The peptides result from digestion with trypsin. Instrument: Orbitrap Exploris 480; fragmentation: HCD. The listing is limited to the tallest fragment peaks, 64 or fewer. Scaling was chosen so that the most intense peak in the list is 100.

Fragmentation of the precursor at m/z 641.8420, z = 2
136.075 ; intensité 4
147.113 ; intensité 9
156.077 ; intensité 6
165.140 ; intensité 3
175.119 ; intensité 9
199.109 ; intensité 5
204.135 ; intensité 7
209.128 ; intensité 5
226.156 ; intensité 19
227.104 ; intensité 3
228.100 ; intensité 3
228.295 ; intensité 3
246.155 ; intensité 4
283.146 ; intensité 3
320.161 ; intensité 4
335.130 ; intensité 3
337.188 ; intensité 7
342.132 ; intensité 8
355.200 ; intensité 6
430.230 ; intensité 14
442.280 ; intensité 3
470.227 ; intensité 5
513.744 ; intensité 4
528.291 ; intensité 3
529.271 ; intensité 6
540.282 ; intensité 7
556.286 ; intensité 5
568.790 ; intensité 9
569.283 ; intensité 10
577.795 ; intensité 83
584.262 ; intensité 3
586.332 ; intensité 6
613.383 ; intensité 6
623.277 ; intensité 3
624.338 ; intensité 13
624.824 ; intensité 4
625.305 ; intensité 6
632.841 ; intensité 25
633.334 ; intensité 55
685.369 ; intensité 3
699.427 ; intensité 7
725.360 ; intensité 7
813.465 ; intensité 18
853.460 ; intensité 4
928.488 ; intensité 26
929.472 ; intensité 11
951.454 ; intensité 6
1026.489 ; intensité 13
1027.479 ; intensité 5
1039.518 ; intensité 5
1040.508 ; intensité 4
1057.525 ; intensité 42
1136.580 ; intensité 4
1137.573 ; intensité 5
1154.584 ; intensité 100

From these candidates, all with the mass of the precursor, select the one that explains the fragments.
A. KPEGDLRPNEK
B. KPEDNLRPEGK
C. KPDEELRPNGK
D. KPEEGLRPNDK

The answer is KPEDNLRPEGK, option B. b and y ion matches: 10 for A, 19 for B, 12 for C and 10 for D.

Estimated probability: 99%
Peak assignments:
| m/z | ion |
|---|---|
| 1154.584 | y10 |
| 577.795 | y10++ |
| 633.334 | prec-NH3++ |
| 1057.525 | y9 |
| 928.488 | y8 |
| 632.841 | prec-H2O++ |
| 226.156 | b2 |
| 813.465 | y7 |
| 430.230 | y4 |
| 569.283 | y10-NH3++ |
| 147.113 | y1 |
| 568.790 | b10++ |
| 342.132 | int. PED |
| 540.282 | b9++ |
| 699.427 | y6 |
| 204.135 | y2 |
| 725.360 | int. PEDNLR |
| 337.188 | b3-H2O |
| 355.200 | b3 |
| 586.332 | y5 |
| 529.271 | y9++ |
| 470.227 | b4 |
| 1039.518 | y9-H2O |
| 209.128 | b2-NH3 |
| 199.109 | int. PE-CO |
| 1137.573 | b10 isotope |
| 1040.508 | y9-NH3 |
| 853.460 | b7 |
| 1136.580 | b10 |
| 584.262 | b5 |
| 227.104 | int. PE |